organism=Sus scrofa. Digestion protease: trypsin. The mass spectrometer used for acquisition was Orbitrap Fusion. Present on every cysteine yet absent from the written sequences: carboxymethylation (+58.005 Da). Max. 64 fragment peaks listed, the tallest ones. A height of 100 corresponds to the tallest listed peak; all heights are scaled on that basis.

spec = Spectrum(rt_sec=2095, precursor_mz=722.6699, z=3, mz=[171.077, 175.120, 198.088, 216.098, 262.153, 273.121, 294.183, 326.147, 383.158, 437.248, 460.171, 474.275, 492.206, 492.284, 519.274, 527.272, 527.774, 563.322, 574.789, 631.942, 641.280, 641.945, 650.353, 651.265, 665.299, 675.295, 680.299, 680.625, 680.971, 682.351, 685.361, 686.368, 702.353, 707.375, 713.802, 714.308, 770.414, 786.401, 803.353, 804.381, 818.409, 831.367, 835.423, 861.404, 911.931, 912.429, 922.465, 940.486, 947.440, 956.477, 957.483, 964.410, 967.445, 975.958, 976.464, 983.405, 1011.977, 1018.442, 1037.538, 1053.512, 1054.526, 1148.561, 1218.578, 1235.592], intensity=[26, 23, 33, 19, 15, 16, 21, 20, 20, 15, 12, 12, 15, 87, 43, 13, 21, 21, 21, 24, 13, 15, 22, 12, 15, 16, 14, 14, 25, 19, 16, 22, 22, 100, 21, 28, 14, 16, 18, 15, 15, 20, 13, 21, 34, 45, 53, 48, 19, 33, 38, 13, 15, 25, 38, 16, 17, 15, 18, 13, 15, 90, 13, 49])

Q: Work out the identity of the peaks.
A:
y2 +FK 294.18
y4 +PT 492.28
y5 +A 563.32
y6 +S 650.35
y7 +G 707.38
y8 +Q 835.42
y9 +S 922.47
y11 +PE 1148.56
y11++ 574.79
y12 +S 1235.59
y13++ +K 682.35
y16++ +DNE 861.40
y17++ +T 911.93
y18++ +A 947.44
y19++ +G 975.96
b3 +GSA 216.10
b4 +G 273.12
b11 1018.44
y4-H2O 474.28
y8-NH3 818.41
y12-NH3 1218.58
y19-NH3++ 967.45
b3-H2O 198.09
b5-H2O 326.15
int TDNE 460.17
y17++ 13C 912.43
y19++ 13C 976.46

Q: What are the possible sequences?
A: GSAGATDNEKSPESQGSAPTFK
Confidence: 0.99

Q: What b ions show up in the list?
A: b3, b4 and b11.